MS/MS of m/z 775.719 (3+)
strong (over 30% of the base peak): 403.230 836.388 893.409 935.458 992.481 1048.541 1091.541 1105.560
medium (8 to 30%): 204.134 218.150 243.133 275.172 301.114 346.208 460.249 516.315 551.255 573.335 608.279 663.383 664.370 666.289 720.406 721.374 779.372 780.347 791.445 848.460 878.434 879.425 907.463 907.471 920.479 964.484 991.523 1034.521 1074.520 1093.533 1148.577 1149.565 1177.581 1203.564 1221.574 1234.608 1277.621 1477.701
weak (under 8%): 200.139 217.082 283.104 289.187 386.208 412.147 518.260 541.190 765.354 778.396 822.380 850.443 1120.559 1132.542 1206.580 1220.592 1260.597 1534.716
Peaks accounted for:
  779.372 y6
  836.388 y7 +G
  935.458 y8 +V
  1048.541 y9 +L
  1105.560 y10 +G
  1234.608 y11 +E
  1091.541 b8
  1220.592 b9 +E
  1277.621 b10 +G
  1074.520 b8-NH3
  1203.564 b9-NH3
  1260.597 b10-NH3
Match: FFHKLM(+15.99)RDEGLVGSD(+57.02)EPFK
Posterior probability: 0.15
Not ruled out: FFHKLM(+15.99)RDEGLVGSDE(+57.02)PFK [0.15]

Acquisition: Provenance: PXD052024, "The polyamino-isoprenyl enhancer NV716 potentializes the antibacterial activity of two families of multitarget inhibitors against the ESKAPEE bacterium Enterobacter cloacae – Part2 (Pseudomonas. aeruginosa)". Sample source (organism): Pseudomonas aeruginosa BWHPSA046. Recorded for this sample: strain: PAO1; material: total cell lysate; extract: streptavidin enrichment of desthiobiotin-clicked proteins. Proteolysis: trypsin. Note that the instrument was Q Exactive Plus. Where isotope peaks gave a fragment's charge, it was converted to its singly charged m/z.